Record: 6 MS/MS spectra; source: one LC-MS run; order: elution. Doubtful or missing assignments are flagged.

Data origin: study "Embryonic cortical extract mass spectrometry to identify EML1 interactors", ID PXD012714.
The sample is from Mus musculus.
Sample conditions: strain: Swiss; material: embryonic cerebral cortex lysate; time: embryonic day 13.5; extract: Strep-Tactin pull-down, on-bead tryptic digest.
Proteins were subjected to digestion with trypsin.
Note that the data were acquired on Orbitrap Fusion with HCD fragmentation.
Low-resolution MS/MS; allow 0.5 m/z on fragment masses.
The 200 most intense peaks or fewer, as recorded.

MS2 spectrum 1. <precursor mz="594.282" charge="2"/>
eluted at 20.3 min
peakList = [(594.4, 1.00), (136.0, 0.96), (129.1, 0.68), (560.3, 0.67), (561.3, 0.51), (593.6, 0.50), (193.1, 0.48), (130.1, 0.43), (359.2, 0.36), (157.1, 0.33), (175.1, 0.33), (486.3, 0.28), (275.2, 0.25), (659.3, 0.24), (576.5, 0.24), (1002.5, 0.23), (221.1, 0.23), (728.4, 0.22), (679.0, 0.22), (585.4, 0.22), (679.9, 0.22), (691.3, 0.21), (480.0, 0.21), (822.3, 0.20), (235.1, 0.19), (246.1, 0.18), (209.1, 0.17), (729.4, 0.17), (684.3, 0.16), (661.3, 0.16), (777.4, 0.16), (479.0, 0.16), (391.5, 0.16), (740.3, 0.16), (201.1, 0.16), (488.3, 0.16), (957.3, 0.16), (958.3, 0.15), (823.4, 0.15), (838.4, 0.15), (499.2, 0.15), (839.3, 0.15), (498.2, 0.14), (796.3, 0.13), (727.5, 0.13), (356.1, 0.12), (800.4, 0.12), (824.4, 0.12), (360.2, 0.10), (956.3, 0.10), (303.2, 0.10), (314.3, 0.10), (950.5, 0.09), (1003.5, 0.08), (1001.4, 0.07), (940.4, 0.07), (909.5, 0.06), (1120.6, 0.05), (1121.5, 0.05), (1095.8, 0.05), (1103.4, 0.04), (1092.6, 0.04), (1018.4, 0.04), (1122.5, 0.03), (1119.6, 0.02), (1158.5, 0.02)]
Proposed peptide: no reliable match

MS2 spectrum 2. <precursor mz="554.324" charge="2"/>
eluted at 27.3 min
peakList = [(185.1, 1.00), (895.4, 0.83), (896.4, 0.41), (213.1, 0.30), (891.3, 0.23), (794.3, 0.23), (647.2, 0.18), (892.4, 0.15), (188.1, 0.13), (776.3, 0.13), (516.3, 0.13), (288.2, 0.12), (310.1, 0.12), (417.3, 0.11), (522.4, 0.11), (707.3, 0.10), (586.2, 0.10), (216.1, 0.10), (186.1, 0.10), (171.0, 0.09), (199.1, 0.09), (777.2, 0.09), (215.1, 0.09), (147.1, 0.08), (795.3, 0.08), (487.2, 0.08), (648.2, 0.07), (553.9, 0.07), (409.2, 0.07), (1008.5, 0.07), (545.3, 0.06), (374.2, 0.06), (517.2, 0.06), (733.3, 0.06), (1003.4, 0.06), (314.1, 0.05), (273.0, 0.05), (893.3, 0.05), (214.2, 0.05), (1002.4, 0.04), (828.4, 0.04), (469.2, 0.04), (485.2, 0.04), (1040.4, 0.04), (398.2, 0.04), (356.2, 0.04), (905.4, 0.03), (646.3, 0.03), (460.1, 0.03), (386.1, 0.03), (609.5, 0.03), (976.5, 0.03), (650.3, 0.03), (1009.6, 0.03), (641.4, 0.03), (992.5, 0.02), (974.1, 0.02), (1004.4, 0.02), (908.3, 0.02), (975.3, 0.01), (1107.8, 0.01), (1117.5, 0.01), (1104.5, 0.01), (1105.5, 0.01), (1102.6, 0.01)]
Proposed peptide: no peptide assigned

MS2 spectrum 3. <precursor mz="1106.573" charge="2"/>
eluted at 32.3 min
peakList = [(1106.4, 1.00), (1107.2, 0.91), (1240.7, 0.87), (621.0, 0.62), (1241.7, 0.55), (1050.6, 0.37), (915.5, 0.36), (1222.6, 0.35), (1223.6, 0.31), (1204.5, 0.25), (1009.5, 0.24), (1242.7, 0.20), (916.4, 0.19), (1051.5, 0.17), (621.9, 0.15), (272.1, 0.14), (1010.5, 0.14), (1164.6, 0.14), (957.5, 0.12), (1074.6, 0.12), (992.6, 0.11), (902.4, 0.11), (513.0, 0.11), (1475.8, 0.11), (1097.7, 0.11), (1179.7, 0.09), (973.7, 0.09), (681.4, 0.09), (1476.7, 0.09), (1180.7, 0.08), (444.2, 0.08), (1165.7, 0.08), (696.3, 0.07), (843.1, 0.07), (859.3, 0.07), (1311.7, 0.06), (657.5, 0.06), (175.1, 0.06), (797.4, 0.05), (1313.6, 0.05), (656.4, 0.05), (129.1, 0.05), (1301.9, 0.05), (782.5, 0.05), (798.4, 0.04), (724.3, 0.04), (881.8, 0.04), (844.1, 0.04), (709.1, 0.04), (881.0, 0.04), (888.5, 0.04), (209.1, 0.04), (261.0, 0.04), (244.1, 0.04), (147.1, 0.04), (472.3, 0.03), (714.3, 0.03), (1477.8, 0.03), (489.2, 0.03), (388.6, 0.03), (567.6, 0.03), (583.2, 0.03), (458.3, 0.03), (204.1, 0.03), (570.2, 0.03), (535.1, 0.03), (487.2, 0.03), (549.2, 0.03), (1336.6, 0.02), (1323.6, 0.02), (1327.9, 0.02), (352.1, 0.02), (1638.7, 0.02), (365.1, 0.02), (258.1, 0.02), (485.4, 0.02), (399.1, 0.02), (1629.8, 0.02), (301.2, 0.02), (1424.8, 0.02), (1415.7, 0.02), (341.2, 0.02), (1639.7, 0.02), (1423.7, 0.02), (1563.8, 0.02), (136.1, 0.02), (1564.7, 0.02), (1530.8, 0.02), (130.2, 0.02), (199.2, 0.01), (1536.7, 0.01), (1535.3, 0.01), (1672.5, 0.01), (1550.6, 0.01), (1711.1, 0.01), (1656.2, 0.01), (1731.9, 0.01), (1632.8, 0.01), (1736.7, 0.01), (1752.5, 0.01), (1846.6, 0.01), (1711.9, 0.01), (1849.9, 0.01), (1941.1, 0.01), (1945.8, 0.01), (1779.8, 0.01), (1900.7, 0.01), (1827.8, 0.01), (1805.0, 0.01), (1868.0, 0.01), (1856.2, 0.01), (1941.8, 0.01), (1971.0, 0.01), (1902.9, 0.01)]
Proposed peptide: not identified

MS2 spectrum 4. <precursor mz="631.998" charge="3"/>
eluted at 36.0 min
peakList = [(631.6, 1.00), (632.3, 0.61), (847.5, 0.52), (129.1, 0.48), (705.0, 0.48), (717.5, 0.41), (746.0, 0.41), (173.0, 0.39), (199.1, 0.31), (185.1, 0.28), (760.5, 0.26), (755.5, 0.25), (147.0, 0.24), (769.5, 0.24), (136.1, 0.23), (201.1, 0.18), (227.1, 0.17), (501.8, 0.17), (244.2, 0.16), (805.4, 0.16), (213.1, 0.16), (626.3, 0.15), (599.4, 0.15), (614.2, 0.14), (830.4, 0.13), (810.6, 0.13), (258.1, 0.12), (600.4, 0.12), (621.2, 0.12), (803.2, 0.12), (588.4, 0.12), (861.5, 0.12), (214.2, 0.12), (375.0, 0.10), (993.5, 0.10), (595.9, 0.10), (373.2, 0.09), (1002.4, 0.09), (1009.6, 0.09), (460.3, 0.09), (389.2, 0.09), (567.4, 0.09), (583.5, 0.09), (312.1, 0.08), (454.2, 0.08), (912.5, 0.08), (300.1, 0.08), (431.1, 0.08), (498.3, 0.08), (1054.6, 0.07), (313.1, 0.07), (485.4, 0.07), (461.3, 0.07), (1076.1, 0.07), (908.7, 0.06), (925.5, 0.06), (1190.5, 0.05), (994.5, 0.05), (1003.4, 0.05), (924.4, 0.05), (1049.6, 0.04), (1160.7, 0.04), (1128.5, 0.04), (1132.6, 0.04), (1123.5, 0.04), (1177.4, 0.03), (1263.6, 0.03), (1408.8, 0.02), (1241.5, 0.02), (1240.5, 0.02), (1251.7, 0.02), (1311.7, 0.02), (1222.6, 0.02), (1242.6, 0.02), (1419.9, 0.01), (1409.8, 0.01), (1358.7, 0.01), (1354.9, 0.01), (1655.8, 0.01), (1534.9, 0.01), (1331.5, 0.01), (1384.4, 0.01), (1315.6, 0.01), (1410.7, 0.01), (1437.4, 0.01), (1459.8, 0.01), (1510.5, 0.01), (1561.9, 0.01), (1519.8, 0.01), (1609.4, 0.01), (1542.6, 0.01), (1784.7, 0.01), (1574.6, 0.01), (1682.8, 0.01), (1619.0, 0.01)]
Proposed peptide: unassigned

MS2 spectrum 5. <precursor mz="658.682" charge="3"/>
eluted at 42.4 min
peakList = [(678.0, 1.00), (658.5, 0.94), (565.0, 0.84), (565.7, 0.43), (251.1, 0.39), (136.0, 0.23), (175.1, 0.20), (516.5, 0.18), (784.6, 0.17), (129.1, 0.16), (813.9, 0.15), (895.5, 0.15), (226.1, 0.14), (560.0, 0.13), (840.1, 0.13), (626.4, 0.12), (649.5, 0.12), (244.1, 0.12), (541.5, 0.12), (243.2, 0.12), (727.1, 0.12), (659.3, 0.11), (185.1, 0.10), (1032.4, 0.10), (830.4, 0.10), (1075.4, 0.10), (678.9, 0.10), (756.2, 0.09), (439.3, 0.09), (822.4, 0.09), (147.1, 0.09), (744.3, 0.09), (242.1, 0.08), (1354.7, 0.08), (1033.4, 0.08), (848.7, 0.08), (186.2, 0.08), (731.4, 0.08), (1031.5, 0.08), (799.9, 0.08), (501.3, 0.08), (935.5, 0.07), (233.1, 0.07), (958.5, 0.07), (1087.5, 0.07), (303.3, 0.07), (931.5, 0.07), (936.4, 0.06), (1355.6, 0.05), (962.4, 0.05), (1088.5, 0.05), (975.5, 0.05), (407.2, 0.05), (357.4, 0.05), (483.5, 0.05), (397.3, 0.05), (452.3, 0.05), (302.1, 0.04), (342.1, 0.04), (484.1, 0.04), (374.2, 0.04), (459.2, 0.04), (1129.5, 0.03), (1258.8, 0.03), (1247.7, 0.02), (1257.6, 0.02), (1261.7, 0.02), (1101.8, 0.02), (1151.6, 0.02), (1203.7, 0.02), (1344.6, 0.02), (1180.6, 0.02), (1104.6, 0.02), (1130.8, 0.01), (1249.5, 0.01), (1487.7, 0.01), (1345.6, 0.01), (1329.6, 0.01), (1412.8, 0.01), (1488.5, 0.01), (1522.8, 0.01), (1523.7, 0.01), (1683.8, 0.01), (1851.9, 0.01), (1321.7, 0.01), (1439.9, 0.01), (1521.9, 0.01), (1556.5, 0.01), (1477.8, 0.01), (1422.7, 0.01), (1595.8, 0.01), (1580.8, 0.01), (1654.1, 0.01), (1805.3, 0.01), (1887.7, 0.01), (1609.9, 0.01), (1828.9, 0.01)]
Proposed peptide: unidentified

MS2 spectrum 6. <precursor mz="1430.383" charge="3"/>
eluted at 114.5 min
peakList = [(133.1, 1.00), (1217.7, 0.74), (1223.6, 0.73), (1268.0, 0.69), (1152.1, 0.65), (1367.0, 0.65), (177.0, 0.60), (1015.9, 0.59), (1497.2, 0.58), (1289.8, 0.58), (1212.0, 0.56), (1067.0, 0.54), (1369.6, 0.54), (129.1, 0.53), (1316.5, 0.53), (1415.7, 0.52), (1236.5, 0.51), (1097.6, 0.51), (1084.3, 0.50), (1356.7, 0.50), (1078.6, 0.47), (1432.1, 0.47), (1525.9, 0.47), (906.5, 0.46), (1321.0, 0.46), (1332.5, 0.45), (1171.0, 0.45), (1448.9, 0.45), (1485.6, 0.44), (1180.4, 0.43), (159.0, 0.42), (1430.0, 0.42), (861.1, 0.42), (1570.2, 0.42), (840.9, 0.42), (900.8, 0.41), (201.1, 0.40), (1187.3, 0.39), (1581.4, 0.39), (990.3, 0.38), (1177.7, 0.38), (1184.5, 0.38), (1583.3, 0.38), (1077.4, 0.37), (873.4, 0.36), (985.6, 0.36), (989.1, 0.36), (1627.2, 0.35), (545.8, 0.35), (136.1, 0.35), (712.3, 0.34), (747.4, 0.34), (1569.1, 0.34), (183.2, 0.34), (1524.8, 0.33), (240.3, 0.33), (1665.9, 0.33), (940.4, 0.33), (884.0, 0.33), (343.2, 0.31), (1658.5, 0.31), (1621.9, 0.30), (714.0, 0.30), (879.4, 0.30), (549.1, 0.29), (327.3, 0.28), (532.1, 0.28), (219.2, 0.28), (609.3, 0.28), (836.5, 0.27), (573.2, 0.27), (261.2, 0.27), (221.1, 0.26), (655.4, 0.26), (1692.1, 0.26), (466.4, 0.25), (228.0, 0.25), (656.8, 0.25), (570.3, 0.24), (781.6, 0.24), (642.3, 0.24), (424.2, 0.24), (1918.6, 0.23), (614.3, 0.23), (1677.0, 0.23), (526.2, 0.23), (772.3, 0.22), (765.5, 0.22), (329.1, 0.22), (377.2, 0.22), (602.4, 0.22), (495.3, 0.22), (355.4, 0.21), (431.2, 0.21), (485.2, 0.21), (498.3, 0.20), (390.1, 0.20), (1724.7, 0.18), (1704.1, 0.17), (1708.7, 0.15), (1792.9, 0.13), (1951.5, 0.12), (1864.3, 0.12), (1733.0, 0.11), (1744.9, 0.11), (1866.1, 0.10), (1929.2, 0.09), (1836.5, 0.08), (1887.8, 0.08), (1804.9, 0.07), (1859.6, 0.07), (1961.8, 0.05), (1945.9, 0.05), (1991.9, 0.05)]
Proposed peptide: unknown